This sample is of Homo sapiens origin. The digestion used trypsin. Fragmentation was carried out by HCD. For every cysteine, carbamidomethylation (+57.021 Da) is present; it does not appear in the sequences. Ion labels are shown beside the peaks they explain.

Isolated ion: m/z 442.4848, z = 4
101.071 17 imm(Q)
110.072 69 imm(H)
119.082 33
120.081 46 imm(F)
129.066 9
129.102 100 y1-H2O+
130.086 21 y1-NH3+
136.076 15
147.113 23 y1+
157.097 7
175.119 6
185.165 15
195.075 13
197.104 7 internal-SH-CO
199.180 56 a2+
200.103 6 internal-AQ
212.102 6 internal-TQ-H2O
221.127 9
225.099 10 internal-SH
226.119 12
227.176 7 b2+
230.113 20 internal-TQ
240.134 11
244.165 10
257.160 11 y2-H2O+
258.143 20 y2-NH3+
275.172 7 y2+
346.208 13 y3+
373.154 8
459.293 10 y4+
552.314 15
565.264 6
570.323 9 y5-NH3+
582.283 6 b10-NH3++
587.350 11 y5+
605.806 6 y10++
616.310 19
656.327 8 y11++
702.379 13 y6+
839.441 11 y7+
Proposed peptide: LITQTFSHHN[+0.9840]QLAQK
Estimated probability: 0.95
Runners-up: none
Elemental formula: C78H123N23O24 | Calculated mass: 1765.9111 Da | Mass error: -0.6 ppm | Matched intensity: 73% | Bond coverage: 10 of 14 | Protein match: Nuclear migration protein nudC (NUDC, Q9Y266) | Neutral mass: 1765.910 Da | Stretches of unproven order: T3-Q4, F6-H8